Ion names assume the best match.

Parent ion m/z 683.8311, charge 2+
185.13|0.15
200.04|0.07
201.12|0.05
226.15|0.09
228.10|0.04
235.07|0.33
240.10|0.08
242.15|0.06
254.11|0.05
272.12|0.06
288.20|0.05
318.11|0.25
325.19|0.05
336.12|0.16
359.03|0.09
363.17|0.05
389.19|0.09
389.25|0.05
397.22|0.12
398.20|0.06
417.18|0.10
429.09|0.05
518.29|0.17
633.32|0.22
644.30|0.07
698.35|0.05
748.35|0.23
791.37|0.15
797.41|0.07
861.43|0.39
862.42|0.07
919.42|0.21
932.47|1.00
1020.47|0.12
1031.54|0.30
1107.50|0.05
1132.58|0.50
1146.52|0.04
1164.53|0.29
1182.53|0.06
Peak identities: 288.20: y2, 389.25: y3, 518.29: y4, 633.32: y5, 748.35: y6, 861.43: y7, 932.47: y8, 1031.54: y9, 1132.58: y10, 235.07: b2, 336.12: b3, 272.12: b3-CH4SO, 318.11: b3-H2O, 417.18: b4-H2O, 185.13: internal AL, 201.12: internal TV
Leading candidate: SM[+15.9949]TVALDDETIR
Conf.: confident, 99%
Runners-up: none
Modified residues: oxidation on M2 | Calculated mass: 1365.6446 Da | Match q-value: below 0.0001 | Protein match: Dihydroxy-acid dehydratase (ilvD, Q8KER4) | Location: 511-522 | Protein's organism: Chlorobaculum tepidum | Measured neutral mass: 1365.648 Da

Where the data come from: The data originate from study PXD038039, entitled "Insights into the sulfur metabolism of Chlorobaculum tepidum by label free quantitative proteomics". The sample is from Chlorobaculum tepidum TLS. Recorded for this sample: material: whole cell lysate; time: 40 hours post incubation. Digested with trypsin. Fragmentation method: HCD.